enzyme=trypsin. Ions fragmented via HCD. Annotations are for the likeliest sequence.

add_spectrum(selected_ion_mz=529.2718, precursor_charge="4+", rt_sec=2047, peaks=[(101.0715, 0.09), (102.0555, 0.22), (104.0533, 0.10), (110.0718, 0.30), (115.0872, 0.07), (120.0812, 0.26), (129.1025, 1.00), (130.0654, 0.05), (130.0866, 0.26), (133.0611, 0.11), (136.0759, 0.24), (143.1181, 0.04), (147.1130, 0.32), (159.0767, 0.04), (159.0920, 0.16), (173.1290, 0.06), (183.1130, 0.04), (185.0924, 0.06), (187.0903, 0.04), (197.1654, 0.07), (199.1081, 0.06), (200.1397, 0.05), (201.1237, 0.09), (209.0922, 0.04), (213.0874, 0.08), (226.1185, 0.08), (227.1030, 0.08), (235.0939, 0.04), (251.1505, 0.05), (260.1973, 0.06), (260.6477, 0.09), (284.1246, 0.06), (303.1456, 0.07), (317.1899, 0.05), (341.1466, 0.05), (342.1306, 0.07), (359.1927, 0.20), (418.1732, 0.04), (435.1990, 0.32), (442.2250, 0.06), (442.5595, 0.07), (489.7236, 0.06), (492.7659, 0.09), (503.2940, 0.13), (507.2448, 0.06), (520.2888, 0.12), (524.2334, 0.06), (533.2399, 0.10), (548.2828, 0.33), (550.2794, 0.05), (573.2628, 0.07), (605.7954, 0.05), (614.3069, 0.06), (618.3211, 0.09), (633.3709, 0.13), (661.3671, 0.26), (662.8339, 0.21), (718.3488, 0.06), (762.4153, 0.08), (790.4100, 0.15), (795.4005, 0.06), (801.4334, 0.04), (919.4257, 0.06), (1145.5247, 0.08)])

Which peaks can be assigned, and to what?
y1: 147.1130
y2: 260.1973
y8^2+: 492.7659
y9^2+: 550.2794
y10^2+: 614.3069
y11^2+: 662.8339
y11^3+: 442.2250
b3: 435.1990
b4: 548.2828
b5: 661.3671
b6: 790.4100
y1-H2O: 129.1025
y1-NH3: 130.0866
y10-NH3^2+: 605.7954
y12-H2O^2+: 718.3488
b2-NH3: 303.1456
b3-NH3: 418.1732
b15-NH3^2+: 919.4257
a4: 520.2888
a5: 633.3709
a6: 762.4153
internal PQD: 341.1466
imm. Q: 101.0715
imm. E: 102.0555
imm. H: 110.0718
imm. Y: 136.0759
y11^3+ isotope: 442.5595

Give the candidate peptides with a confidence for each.
YRDILEPQDERHSQSLK, 99%

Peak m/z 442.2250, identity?
The m/z 442.2250 peak is y11^3+, meaning the last 11 residues (PQDERHSQSLK), charge 3+.

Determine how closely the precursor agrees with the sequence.
The mass error is +1.4 ppm, as the calculated m/z is 529.2711.

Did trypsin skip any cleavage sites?
Uncut after R2 and R11; total 2.